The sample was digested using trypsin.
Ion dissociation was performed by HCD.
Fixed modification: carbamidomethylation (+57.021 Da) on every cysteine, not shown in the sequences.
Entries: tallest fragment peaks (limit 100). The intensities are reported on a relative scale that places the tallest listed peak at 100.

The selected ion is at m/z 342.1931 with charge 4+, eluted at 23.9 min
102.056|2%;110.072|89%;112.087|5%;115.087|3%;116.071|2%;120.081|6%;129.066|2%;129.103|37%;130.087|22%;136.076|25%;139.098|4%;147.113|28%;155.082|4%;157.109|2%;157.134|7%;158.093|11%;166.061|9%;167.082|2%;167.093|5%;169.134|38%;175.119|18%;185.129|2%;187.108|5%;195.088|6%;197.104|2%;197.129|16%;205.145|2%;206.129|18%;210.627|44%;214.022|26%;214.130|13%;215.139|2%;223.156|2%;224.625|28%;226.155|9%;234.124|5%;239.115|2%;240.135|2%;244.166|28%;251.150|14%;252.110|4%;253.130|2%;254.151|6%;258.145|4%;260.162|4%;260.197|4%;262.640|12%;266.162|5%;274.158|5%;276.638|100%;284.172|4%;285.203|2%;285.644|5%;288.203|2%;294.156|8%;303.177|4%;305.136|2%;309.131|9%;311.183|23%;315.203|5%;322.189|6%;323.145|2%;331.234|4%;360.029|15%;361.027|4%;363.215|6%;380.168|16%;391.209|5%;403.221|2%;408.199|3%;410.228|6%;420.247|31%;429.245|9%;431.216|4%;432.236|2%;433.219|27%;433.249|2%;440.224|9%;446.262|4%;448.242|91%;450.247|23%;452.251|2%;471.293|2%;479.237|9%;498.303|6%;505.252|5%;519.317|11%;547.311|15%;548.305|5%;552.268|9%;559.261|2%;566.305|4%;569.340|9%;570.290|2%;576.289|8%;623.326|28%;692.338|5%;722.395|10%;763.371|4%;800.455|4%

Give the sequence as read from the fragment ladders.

Precursor record: m/z 342.1931 | charge 4+ | neutral mass 1364.743 Da.

Reading from the C-terminal end, the y series starts at water plus a proton (19.018):
y1 147.113: +128.095 = K
y2 244.166: +97.053 = P
y3 315.203: +71.037 = A
y4 429.245: +114.042 = N
y5 566.305: +137.060 = H
y6 623.326: +57.021 = G
y7 722.395: +99.069 = V
Delta mass, final y ion to intact peptide (MH+): 643.36 = residues left unassigned

b ions read from the N-terminal end; the starting point is a proton (1.007):
b2 214.130: +213.123 = a gap (could be G + R, or N + V, in either order)
b3 311.183: +97.053 = P
b4 448.242: +137.059 = H
b5 547.311: +99.069 = V
b? 800.455: +253.144 = a gap (could be P + R, in either order)

From b 547.311, y 722.395 and the neutral mass: 97.05 = P

Partial sequence: [gap 213.123]PHVPVGHNAPK.

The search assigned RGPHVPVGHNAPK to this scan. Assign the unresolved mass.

Gap 213.123 -> RG (213.123)
Total: 1364.743 Da calculated, 1364.743 Da from the precursor.

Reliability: 99%
Ions assigned: imm H = 110.07 | imm R-NH3 = 112.09 | y1-H2O = 129.10 | y1-NH3 = 130.09 | y1 = 147.11 | b2-NH3 = 197.10 | b2 = 214.13 | b4^2+ = 224.63 | y2-H2O = 226.16 | y2 = 244.17 | int. PVG = 254.15 | b5^2+ = 274.16 | b3-NH3 = 294.16 | int. GHN = 309.13 | b3 = 311.18 | y3 = 315.20 | int. HNA = 323.15 | b7-H2O^2+ = 363.22 | int. GHNA = 380.17 | int. GPHV = 391.21 | int. VGHN = 408.20 | y8^2+ = 410.23 | a4 = 420.25 | y4 = 429.25 | b4-NH3 = 431.22 | b4 = 448.24 | int. PVGHN = 505.25 | a5 = 519.32 | b5 = 547.31 | y5 = 566.31 | int. PVGHNA = 576.29 | y6 = 623.33 | y7 = 722.40 | b8 = 800.46